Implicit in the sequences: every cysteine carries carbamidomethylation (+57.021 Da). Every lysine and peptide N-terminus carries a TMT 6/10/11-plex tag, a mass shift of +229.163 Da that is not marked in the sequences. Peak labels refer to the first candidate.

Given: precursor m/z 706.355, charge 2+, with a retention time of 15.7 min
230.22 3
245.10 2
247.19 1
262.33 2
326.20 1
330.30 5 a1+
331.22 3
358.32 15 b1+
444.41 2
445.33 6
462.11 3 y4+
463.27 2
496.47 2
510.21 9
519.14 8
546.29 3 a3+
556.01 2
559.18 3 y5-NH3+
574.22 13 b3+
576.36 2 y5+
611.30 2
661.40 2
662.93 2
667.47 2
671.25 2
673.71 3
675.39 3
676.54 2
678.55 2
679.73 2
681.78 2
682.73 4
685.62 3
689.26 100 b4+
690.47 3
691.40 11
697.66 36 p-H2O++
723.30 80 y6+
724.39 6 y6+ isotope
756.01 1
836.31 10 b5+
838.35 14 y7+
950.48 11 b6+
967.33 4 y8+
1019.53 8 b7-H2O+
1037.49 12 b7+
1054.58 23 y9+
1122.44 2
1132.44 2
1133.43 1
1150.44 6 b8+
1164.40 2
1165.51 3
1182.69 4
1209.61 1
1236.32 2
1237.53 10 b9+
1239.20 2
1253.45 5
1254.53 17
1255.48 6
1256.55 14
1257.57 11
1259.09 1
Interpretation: QSEDFNSLSR
P(correct): 99%
Lower-ranked matches: none in contention
Calculated mass: 1410.6942 Da; Explained intensity: 69%; Backbone bonds with an ion: 9 of 9; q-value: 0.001; Protein match: Kelch-like protein 25 (Klhl25, Q8R2P1); Organism: Mus musculus; Neutral mass: 1410.695 Da

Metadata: Species in the dataset: Homo sapiens and Mus musculus. Sample conditions: material: sorted blood reticulocytes; method: TMT multiplexed, SPS-MS3 with FAIMS; fraction: BPRP fraction 07. The digestion used trypsin. Fragmentation mode: CID. Fragment m/z values are accurate only to about 0.5.